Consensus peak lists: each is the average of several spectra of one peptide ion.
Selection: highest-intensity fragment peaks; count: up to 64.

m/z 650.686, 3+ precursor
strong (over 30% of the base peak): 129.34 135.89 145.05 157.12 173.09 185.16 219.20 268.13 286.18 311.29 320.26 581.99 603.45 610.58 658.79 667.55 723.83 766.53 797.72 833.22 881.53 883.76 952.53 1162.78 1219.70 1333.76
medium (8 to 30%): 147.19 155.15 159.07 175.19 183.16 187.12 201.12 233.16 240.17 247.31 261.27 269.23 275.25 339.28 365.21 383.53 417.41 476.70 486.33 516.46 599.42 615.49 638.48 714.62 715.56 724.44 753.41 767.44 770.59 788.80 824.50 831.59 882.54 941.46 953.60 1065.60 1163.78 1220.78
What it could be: {"ALTAFLNGPLADYSVNRK": "99%"}
PTMs: none
Elemental formula: C88H140N24O26
Monoisotopic mass: 1949.0371 Da
Matched intensity: 61%
Backbone bonds with an ion: 15 of 17
Order not fixed by the main ion series: A1-L2, N16-R17
Marked peaks: 147.19: y1 +K, 417.41: y3 +NR, 516.46: y4 +V, 603.45: y5 +S, 766.53: y6 +Y, 881.53: y7 +D, 952.53: y8 +A, 1065.60: y9 +L, 1162.78: y10 +P, 581.99: y10++, 1219.70: y11 +G, 610.58: y11++, 1333.76: y12 +N, 667.55: y12++, 723.83: y13++ +L, 797.72: y14++ +F, 833.22: y15++ +A, 883.76: y16++ +T, 185.16: b2 +AL, 286.18: b3 +T, 339.28: b4-H2O, 486.33: b5-H2O, 599.42: b6-H2O, 157.12: a2, 882.54: y7 isotope, 953.60: y8 isotope, 1163.78: y10 isotope, 1220.78: y11 isotope

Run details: In terms of species, the sample is from Zea mays. Fragmented by HCD. Fragment m/z values are accurate only to about 0.5.